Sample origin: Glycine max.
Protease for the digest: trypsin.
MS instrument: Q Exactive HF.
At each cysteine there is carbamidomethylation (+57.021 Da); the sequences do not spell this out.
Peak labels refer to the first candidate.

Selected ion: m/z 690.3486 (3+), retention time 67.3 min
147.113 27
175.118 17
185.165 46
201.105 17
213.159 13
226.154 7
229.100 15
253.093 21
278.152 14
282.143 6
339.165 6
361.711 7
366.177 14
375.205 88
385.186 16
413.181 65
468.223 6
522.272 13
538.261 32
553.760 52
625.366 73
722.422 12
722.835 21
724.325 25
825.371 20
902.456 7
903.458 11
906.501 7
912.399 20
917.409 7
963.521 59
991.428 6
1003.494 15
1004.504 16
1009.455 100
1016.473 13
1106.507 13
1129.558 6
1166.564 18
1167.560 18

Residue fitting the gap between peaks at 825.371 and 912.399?
The step is 87.028; serine (S) has residue mass 87.032 and matches it.

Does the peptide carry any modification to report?
No.

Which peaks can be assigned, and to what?
- y1 +R, 175.12
- y4 +AYE, 538.26
- y6 +AD, 724.33
- y7 +T, 825.37
- y8 +S, 912.40
- y9 +P, 1009.46
- y10 +P, 1106.51
- y10^2, 553.76
- y14^2, 722.84
- b2 +KP, 226.15
- b7, 625.37
- b8 +P, 722.42
- b8^2, 361.71
- b10 +PS, 906.50
- b11 +G, 963.52
- int PPS, 282.14
- int PPSG, 339.17

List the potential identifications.
KPTGLGAPPSGPPSTADAYER
Conf.: secure, 99%
Close rivals: -
Further peaks fit a co-eluting peptide: DHIVTDWDQPR (2+, m/z 691.33): b2 253.09, b3 366.18, y7 917.41, y8 1016.47, y9 1129.56